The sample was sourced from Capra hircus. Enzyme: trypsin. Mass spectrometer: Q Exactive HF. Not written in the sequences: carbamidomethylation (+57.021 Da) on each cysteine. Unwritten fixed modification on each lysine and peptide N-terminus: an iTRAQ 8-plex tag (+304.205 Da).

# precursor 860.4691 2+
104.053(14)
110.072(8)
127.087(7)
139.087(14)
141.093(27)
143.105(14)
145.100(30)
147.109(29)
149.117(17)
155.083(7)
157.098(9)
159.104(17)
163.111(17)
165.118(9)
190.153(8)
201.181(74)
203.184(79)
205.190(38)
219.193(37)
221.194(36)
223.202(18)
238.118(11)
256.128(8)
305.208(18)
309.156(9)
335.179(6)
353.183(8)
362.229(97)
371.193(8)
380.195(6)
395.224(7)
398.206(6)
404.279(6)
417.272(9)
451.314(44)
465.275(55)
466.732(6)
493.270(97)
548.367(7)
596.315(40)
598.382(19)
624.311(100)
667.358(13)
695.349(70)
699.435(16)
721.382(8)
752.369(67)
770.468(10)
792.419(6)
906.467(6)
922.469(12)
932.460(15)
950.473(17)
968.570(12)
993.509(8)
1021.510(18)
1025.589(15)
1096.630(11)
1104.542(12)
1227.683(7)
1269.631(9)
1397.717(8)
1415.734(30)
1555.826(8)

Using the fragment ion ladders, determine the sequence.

In neutral form, the 2+ precursor at m/z 860.4691 has a mass of 1718.924 Da.

y-ion ladder, read starting at the C-terminus, from H2O plus a proton (19.018):
y1 451.314: +432.296 = K(+304.21)
y2 598.382: +147.068 = F
y3 699.435: +101.053 = T
y4 770.468: +71.033 = A
y6 968.570: +198.102 = possibly P + T (order not shown)
y7 1025.589: +57.019 = G
y8 1096.630: +71.041 = A
y9 1227.683: +131.053 = M
MH+ minus the last y ion: 492.25 = possibly G + M, after taking off the terminal +304.21 (order not shown)

b ladder (N-terminus first), start = proton (1.007):
b1 362.229: +361.222 = G with the terminal +304.21
b2 493.270: +131.041 = M
b3 624.311: +131.041 = M
b4 695.349: +71.038 = A
b5 752.369: +57.020 = G
b7 950.473: +198.104 = possibly P + T (order not shown)
b8 1021.510: +71.037 = A
b10 1269.631: +248.121 = possibly F + T (order not shown)
Beyond the last b ion, up to the whole peptide (MH+, less water): 432.29 = K(+304.21)

The steps fix GMMAG<198.104>ATFK, where a mass stands for residues that they leave open.

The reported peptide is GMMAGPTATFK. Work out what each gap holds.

198.104 Da is PT, whose residues add up to 198.100.
Its calculated mass is 1718.931 Da, and the precursor gives 1718.924.

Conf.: almost certain
Identified fragments: 104.053 = Imm-M, 238.118 = internal-GPT-H2O, 256.128 = internal-GPT, 362.229 = b1+, 371.193 = internal-PTAT, 451.314 = y1+, 465.275 = a2+, 493.270 = b2+, 596.315 = a3+, 598.382 = y2+, 624.311 = b3+, 667.358 = a4+, 695.349 = b4+, 699.435 = y3+, 752.369 = b5+, 770.468 = y4+, 922.469 = a7+, 932.460 = b7-H2O+, 950.473 = b7+, 968.570 = y6+, 993.509 = a8+, 1021.510 = b8+, 1025.589 = y7+, 1096.630 = y8+, 1104.542 = b9-H2O+, 1227.683 = y9+, 1269.631 = b10+